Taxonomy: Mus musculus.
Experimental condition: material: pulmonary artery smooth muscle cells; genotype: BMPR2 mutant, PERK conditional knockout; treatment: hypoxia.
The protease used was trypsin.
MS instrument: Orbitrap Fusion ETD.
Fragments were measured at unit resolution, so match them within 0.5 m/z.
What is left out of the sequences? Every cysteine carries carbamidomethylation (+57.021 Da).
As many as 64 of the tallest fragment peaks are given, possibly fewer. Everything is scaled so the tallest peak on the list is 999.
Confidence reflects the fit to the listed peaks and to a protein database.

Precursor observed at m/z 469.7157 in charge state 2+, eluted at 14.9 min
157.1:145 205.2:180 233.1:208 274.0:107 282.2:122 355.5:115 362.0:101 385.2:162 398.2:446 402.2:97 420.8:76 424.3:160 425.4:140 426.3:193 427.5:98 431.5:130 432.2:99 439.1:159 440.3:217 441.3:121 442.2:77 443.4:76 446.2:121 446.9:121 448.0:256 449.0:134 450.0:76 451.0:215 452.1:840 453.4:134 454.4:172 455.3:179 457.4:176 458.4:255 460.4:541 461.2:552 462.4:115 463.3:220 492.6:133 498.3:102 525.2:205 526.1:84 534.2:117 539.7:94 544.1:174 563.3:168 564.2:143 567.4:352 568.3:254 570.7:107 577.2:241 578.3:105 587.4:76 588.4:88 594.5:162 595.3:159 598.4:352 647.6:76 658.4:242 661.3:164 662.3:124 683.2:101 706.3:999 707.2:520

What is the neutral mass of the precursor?
The m/z less the proton mass (1.00728), all multiplied by 2, is 937.417 Da.

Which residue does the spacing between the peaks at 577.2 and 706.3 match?
The spacing comes out at 129.1. That corresponds to glutamate (E), residue mass 129.0.

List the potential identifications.
TMESDSLR, probability 90%

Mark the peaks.
577.2 [y(5)], 706.3 [y(6)], 233.1 [b(2)], 362.0 [b(3)], 157.1 [y(1)-H2O], 205.2 [a(2)], 460.4 [precursor-H2O++], 578.3 [y(5) isotope], 707.2 [y(6) isotope]

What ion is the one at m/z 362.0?
That peak, m/z 362.0, is b(3): the first 3 residues (TME), charge 1+.

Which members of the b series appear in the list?
b2 and b3.

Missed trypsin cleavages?
Count: 0.